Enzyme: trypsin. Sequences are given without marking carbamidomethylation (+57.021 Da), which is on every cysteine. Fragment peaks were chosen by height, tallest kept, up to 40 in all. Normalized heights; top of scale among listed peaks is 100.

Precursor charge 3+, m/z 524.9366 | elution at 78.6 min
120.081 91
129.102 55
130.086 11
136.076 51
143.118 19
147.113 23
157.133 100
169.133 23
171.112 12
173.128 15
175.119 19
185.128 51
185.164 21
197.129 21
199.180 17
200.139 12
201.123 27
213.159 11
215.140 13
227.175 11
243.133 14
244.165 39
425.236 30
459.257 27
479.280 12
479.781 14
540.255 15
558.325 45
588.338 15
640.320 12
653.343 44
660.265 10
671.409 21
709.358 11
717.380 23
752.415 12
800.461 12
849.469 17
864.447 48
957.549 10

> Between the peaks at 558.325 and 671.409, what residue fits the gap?
Observed difference: 113.084. Matching residue: leucine or isoleucine (L/I). Residue mass: 113.084.

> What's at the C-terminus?
Lysine (K)

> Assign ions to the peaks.
147.113 y1 +K, 244.165 y2 +P, 459.257 y4 +SQ, 558.325 y5 +V, 671.409 y6 +I, 185.128 b2 +AL, 660.265 b6, 129.102 y1-H2O, 130.086 y1-NH3, 157.133 a2

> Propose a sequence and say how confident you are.
ALAECDLEIVSQPK, 99%